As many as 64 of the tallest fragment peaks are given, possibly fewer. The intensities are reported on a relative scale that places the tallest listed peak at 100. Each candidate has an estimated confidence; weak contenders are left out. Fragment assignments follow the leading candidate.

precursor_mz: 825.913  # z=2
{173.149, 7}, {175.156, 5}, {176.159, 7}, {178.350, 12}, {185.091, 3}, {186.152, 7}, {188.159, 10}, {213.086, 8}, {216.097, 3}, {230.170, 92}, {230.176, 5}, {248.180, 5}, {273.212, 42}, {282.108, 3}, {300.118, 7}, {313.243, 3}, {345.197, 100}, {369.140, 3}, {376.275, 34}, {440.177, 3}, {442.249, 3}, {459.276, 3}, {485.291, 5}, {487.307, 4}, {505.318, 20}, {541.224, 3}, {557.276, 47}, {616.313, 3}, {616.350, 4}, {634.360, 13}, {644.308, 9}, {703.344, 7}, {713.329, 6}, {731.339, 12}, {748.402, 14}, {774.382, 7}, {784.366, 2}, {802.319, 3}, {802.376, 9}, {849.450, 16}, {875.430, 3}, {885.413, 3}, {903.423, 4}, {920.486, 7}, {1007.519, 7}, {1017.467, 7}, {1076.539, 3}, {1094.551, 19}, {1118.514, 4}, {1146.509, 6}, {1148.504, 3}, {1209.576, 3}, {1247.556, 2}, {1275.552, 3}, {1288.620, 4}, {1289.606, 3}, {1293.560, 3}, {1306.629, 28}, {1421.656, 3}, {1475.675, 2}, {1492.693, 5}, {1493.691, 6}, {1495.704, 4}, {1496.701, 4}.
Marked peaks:
376.275 → y1 +K[+229.1629]
505.318 → y2 +E
634.360 → y3 +E
748.402 → y4 +N
849.450 → y5 +T
920.486 → y6 +A
1007.519 → y7 +S
1094.551 → y8 +S
1209.576 → y9 +D
1306.629 → y10 +P
345.197 → b1 +[+229.1629]-D
442.249 → b2 +P
557.276 → b3 +D
644.308 → b4 +S
731.339 → b5 +S
802.376 → b6 +A
903.423 → b7 +T
1017.467 → b8 +N
1146.509 → b9 +E
1275.552 → b10 +E
487.307 → y2-H2O
616.350 → y3-H2O
1076.539 → y8-H2O
1288.620 → y10-H2O
1289.606 → y10-NH3
713.329 → b5-H2O
784.366 → b6-H2O
885.413 → b7-H2O
616.313 → a4
703.344 → a5
774.382 → a6
875.430 → a7
1118.514 → a9
1247.556 → a10
185.091 → internal-PD-CO
213.086 → internal-PD
216.097 → internal-TN
282.108 → internal-PDS-H2O
300.118 → internal-PDS
230.170 → tag ion
What it could be:
* [+229.1629]-DPDSSATNEEK[+229.1629]	almost certain
Modified residues: a TMT 6/10/11-plex tag on the N-terminus and a TMT 6/10/11-plex tag on K11 | Chemical formula: C62[13C]8H113N15[15N]2O28 | Theoretical neutral mass: 1649.8150 Da | Matched intensity: 78% | Backbone bonds with an ion: 10 of 10 | Observed mass: 1649.811 Da | Stretches of unproven order: none

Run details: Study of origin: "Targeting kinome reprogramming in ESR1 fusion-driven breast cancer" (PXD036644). The study covers Homo sapiens and Mus musculus. Protein cleavage by trypsin. The spectra come from LTQ Orbitrap, and fragmentation was by HCD.